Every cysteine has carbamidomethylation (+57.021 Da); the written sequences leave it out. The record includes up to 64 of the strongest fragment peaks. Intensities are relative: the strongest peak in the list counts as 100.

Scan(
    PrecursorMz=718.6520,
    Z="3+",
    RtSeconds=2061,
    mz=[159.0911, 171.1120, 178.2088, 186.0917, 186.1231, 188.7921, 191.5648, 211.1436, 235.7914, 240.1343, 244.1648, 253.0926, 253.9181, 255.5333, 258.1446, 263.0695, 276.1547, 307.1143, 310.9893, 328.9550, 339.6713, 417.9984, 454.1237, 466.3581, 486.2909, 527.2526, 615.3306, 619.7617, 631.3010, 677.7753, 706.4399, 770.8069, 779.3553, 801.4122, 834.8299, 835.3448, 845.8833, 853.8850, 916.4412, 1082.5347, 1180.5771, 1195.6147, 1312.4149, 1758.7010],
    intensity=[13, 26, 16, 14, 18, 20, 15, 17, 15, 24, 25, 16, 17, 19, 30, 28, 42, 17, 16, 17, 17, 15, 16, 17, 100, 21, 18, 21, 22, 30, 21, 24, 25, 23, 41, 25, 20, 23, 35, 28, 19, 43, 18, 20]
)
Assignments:
  276.15 y(2)
  486.29 y(4)
  615.33 y(5)
  801.41 y(6)
  916.44 y(7)
  527.25 y(8)^2
  853.89 y(13)^2
  631.30 y(15)^3
  263.07 b(2)
  619.76 b(10)^2
  834.83 b(13)^2
  258.14 y(2)-18
  159.09 imm W
ID: M[Oxidation]DGKEVYFDHDWEPIEK, confident
Modified residues: oxidation on M1
Elemental formula: C97H136N22O32S
Monoisotopic mass: 2152.9412 Da
Mass error: -3.2 ppm
Matched intensity: 40%
Bonds covered: 8 of 16
Measured neutral mass: 2152.934 Da
Residues whose order the peaks leave open: M1-D2, G3-K4, E5-D9, P14-I15, E16-K17

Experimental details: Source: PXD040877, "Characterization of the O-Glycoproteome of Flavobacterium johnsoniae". Taxon: Flavobacterium johnsoniae UW101. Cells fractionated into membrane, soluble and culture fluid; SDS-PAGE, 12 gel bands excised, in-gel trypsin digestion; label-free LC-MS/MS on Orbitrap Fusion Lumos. Recorded for this sample: strain: UW101; extract: SDS-PAGE gel bands, trypsin digest. Enzymatic digestion was performed using trypsin. Spectrometer: Orbitrap Fusion Lumos.